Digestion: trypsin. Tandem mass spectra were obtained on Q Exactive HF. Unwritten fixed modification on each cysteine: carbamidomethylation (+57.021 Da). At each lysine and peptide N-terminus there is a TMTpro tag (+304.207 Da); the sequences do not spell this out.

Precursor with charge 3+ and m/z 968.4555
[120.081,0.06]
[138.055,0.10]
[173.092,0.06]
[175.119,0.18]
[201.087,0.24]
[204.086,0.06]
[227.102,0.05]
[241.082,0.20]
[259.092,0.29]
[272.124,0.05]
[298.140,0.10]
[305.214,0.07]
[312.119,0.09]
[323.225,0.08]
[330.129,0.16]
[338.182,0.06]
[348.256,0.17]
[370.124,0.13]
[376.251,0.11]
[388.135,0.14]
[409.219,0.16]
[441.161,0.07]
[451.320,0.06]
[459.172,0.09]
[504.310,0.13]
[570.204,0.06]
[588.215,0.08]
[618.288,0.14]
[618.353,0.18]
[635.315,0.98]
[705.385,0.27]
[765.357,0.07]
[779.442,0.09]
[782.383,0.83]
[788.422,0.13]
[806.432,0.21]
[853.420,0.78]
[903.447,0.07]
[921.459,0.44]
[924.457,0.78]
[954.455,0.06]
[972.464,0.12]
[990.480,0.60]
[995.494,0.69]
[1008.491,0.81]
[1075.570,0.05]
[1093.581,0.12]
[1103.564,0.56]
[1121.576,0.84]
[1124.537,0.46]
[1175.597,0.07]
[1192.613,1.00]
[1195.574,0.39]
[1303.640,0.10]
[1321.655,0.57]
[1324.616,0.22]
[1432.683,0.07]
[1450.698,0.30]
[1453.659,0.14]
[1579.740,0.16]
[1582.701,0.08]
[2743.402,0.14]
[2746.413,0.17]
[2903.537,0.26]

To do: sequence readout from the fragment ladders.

Precursor m/z 968.4555 at 3+ works out to 2902.345 Da neutral mass.

y-ion series, C-terminus onward, starting at 19.018 (water plus a proton):
y1 175.119: +156.101 = R
y2 338.182: +163.063 = Y
y3 409.219: +71.037 = A
y5 635.315: +226.096 = a gap (could be E + P, in either order)
y6 782.383: +147.068 = F
y7 853.420: +71.037 = A
y8 924.457: +71.037 = A
y9 995.494: +71.037 = A
y10 1124.537: +129.043 = E
y11 1195.574: +71.037 = A
y12 1324.616: +129.042 = E
y13 1453.659: +129.043 = E
y14 1582.701: +129.042 = E
Last y ion to MH+: 1320.65 = an unresolved gap

b ions in order from the N-terminus, measured from a proton (1.007):
b1 376.251: +375.244 = A with the terminal +304.21
b2 504.310: +128.059 = Q
b3 618.353: +114.043 = N
b4 705.385: +87.032 = S
b5 806.432: +101.047 = T
b6 921.459: +115.027 = D
b7 1008.491: +87.032 = S
b8 1121.576: +113.085 = L/I
b9 1192.613: +71.037 = A
b10 1321.655: +129.042 = E
b11 1450.698: +129.043 = E
b12 1579.740: +129.042 = E

That gives AQNSTDSLAEEEEAEAAAF<gap 226.096>AYR; these steps do not settle the rest. Mass does not tell L from I, so L stands for either.

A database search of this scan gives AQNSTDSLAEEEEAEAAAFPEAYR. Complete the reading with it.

Gap 226.096 -> PE (226.095)
Calculated mass 2902.343 Da; observed 2902.345 Da.

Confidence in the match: 0.99
Peak annotations:
imm(F): 120.08
AE-CO internal: 173.09
y1: 175.12
AE internal: 201.09
PE internal: 227.10
EE-H2O internal: 241.08
EE internal: 259.09
AEA internal: 272.12
PEA internal: 298.14
tag ion: 305.21
AEE-H2O internal: 312.12
AEE internal: 330.13
y2: 338.18
a1: 348.26
EEE-H2O internal: 370.12
b1: 376.25
EEE internal: 388.14
y3: 409.22
AEEE internal: 459.17
b2: 504.31
y5-NH3: 618.29
b3: 618.35
y5: 635.32
b4: 705.39
y6-NH3: 765.36
y6: 782.38
b5-H2O: 788.42
b5: 806.43
y7: 853.42
b6-H2O: 903.45
b6: 921.46
y8: 924.46
b7-H2O: 990.48
y9: 995.49
b7: 1008.49
a8: 1093.58
b8-H2O: 1103.56
b8: 1121.58
y10: 1124.54
b9-NH3: 1175.60
b9: 1192.61
y11: 1195.57
b10-H2O: 1303.64
b10: 1321.66
y12: 1324.62
b11-H2O: 1432.68
b11: 1450.70
y13: 1453.66
b12: 1579.74
y14: 1582.70